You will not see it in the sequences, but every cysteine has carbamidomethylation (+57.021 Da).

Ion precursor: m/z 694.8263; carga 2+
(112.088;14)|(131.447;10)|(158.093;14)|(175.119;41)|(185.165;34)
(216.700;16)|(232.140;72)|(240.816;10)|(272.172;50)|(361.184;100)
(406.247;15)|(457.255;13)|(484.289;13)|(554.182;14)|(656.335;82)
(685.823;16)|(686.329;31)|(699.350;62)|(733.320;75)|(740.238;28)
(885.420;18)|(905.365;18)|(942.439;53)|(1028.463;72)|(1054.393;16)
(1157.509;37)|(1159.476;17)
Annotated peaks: 175.12: y1 +R; 232.14: y2 +G; 361.18: y3 +E; 733.32: y7; 905.37: y9 +GD; 484.29: b4; 656.34: b6 +GD; 1028.46: b10; 1157.51: b11 +E; 158.09: y1-NH3; 1159.48: y11-NH3; 185.17: a2; 685.82: precursor-H2O 2+; 112.09: immonium R-NH3
Top candidate: IVRDGDAGEDEGR, probability 0.90
Mods: none
Theoretical neutral mass: 1387.6328 Da
Error: +3.8 ppm
Share of listed intensity explained: 64%
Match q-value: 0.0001
Source protein: Ribosome-recycling factor (frr, Q0RDQ6)
Location: 142-154
Precursor neutral mass: 1387.638 Da
Apparently also in the isolation window: HADDDADSTGSAGGEGGQGQPR [z=3] - 272.17: y2; 457.26: y4; 554.18: b5; 699.35: y7; 885.42: y9; 942.44: y10

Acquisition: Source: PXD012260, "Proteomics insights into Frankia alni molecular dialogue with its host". The sample analysed here came from Frankia alni ACN14a. Recorded for this sample: strain: ACN14a. The peptides result from digestion with trypsin. These spectra were measured on Q Exactive.